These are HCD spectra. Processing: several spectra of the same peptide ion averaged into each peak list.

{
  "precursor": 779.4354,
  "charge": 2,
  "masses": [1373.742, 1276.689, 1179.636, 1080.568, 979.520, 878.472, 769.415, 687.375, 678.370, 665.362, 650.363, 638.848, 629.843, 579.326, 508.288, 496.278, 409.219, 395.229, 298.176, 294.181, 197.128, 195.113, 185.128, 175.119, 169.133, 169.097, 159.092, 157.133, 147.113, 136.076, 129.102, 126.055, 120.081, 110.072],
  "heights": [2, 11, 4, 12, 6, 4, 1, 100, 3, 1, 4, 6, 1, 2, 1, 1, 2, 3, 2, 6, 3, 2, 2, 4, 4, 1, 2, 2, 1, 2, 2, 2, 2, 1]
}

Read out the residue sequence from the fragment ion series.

The precursor sits at m/z 779.4354 with charge 2+, so the neutral mass is 1556.856 Da.

The y ions, taken from the C-terminus, build up from water plus a proton (19.018):
y1 175.119: +156.101 = R
y3 409.219: +234.100 = a gap, perhaps A + Y, or F + S, or H + P
y4 508.288: +99.069 = V
y5 579.326: +71.038 = A
y6 650.363: +71.037 = A
y8 878.472: +228.109 = a gap, perhaps D + L/I, or E + V, or M + P
y10 1080.568: +202.096 = a gap, perhaps A + M, or C + V, or T + T
y11 1179.636: +99.068 = V
y12 1276.689: +97.053 = P
y13 1373.742: +97.053 = P
The whole peptide (MH+) lies 184.12 above the last y ion, matching a gap, perhaps A + L/I

Putting the steps together: [gap 184.12]PPV[gap 202.096][gap 228.109]AAV[gap 234.100]R. This is not a full sequence.

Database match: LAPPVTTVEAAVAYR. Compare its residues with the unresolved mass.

LA accounts for the 184.12 gap (calc. 184.121).
TT accounts for the 202.096 gap (calc. 202.095).
VE accounts for the 228.109 gap (calc. 228.111).
AY accounts for the 234.100 gap (calc. 234.100).
The whole peptide comes to 1556.856 Da, against 1556.856 measured.

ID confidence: secure, 99%
Interpreted peaks: 136.076 -> Imm-Y | 157.133 -> a_2 | 169.097 -> internal-AP | 169.133 -> internal-PV-CO | 175.119 -> y_1 | 185.128 -> b_2 | 195.113 -> internal-PP | 197.128 -> internal-PV | 294.181 -> internal-PPV | 298.176 -> internal-PVT | 395.229 -> internal-PPVT | 409.219 -> y_3 | 496.278 -> internal-PPVTT | 508.288 -> y_4 | 579.326 -> y_5 | 629.843 -> y_12-H2O++ | 638.848 -> y_12++ | 650.363 -> y_6 | 678.370 -> y_13-H2O++ | 687.375 -> y_13++ | 878.472 -> y_8 | 1080.568 -> y_10 | 1179.636 -> y_11 | 1276.689 -> y_12 | 1373.742 -> y_13